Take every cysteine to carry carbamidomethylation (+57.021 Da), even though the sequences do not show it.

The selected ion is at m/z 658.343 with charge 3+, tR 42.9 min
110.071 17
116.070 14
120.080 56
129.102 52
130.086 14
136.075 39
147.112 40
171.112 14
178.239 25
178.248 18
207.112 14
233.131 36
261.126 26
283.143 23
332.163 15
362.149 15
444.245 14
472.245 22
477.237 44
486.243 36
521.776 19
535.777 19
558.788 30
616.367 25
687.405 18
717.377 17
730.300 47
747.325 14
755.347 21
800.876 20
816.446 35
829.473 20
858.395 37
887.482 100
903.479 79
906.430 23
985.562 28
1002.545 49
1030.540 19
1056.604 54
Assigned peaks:
  147.112 y1+
  616.367 y5+
  687.405 y6+
  816.446 y7+
  903.479 y8+
  1002.545 y9+
  730.300 b6+
  858.395 b7+
  486.243 b8++
  535.777 b9++
  800.876 b14++
  129.102 y1-H2O+
  130.086 y1-NH3+
  477.237 b8-H2O++
Candidate peptides:
* [+42.0106]-DRETADKLVSEANELIK	unlikely, 25%
* none of these	likely, 75%

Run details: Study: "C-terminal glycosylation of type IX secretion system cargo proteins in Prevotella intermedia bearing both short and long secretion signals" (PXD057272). Material from Prevotella intermedia ATCC 25611 = DSM 20706 was analysed. Sample conditions: strain: ATCC 25611; medium: brain-heart infusion and tryptic soy broth with hemin, vitamin K and cysteine; time: 24 h growth. Enzyme: trypsin. Fragmentation was carried out by HCD, with Orbitrap Fusion Lumos as the instrument.